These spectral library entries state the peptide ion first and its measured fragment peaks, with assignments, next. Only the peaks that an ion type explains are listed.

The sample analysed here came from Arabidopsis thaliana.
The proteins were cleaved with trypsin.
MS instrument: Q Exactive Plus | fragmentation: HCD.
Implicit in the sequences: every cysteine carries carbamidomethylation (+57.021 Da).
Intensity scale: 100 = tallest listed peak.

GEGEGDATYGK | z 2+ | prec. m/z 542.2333
	102.055,35 immonium E
	129.102,27 y(1)-H2O
	130.086,11 y(1)-NH3
	136.075,14 immonium Y
	147.113,18 y(1)
	159.076,100 a(2)
	169.061,8 b(2)-H2O
	186.123,9 y(2)-H2O
	187.071,87 b(2)
	204.134,42 y(2)
	226.082,5 b(3)-H2O
	244.092,27 b(3)
	345.139,8 GDAT internal
	355.126,5 b(4)-H2O
	359.118,3 GEGD internal
	367.197,44 y(3)
	468.245,20 y(4)
	521.271,4 y(5)-H2O
	539.281,20 y(5)
	654.309,8 y(6)
	693.313,4 y(7)-H2O
	711.329,34 y(7)
	897.393,25 y(9)
Assignment confidence: very strong

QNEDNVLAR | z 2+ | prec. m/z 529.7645
	101.071,27 a(1)
	102.055,33 immonium E
	158.092,19 y(1)-NH3
	175.119,100 y(1)
	225.098,38 b(2)-H2O
	226.082,44 b(2)-NH3
	229.130,15 y(2)-NH3
	243.109,11 b(2)
	246.156,73 y(2)
	342.213,13 y(3)-NH3
	359.240,93 y(3)
	458.309,37 y(4)
	469.169,12 b(4)-H2O
	520.760,46 precursor-H2O++
	572.352,75 y(5)
	687.378,51 y(6)
	798.414,17 y(7)-H2O
	816.421,48 y(7)
	930.465,20 y(8)
Assignment confidence: very strong

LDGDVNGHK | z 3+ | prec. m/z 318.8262
	110.072,100 immonium H
	129.102,33 y(1)-H2O
	130.086,25 y(1)-NH3
	147.113,31 y(1)
	201.123,17 a(2)
	229.118,18 b(2)
	266.161,24 y(2)-H2O
	284.172,32 y(2)
	288.083,50 DGD internal
	309.131,24 NGH internal
	341.193,39 y(3)
	438.209,39 y(4)-NH3
	455.236,64 y(4)
	537.280,11 y(5)-NH3
	554.305,31 y(5)
	669.331,13 y(6)
Assignment confidence: very strong

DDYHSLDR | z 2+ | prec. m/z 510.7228
	110.071,100 immonium H
	112.087,6 immonium R-NH3
	136.076,87 immonium Y
	158.092,7 y(1)-NH3
	173.129,6 SL-CO internal
	175.119,60 y(1)
	201.123,5 SL internal
	203.066,9 a(2)
	225.098,9 HS internal
	231.061,9 b(2)
	273.118,7 y(2)-NH3
	273.137,5 YH-CO internal
	290.142,5 y(2)
	301.129,17 YH internal
	305.158,19 y(5)-H2O++
	314.163,42 y(5)++
	386.690,6 y(6)-H2O++
	395.694,5 y(6)++
	403.229,13 y(3)
	453.209,9 y(7)++
	472.249,4 y(4)-H2O
	473.235,4 y(4)-NH3
	490.261,87 y(4)
	503.188,4 DYHS internal
	609.312,5 y(5)-H2O
	610.299,4 y(5)-NH3
	627.320,35 y(5)
	790.386,6 y(6)
Assignment confidence: very strong

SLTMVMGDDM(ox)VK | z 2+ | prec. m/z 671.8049
	104.053,20 immonium M
	129.102,42 y(1)-H2O
	147.113,15 y(1)
	173.128,100 a(2)
	201.123,52 b(2)
	205.100,32 TM-CO internal
	215.139,10 LT internal
	233.095,35 TM internal
	284.160,86 b(3)-H2O
	302.171,48 b(3)
	415.201,16 b(4)-H2O
	444.245,14 y(4)-CH4SO
	508.243,13 y(4)
	616.294,27 y(6)-CH4SO
	680.291,29 y(6)
	747.334,47 y(7)-CH4SO
	811.332,33 y(7)
	846.402,24 y(8)-CH4SO
	910.399,17 y(8)
	977.436,11 y(9)-CH4SO
Assignment confidence: very strong

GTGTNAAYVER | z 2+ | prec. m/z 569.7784
	131.081,46 a(2)
	136.075,30 immonium Y
	141.066,31 b(2)-H2O
	159.076,47 b(2)
	175.119,75 y(1)
	198.087,23 b(3)-H2O
	287.135,16 y(2)-NH3
	304.160,23 y(2)
	403.229,27 y(3)
	566.292,72 y(4)
	637.329,100 y(5)
	708.367,61 y(6)
	822.411,56 y(7)
	980.486,27 y(9)
Assignment confidence: very strong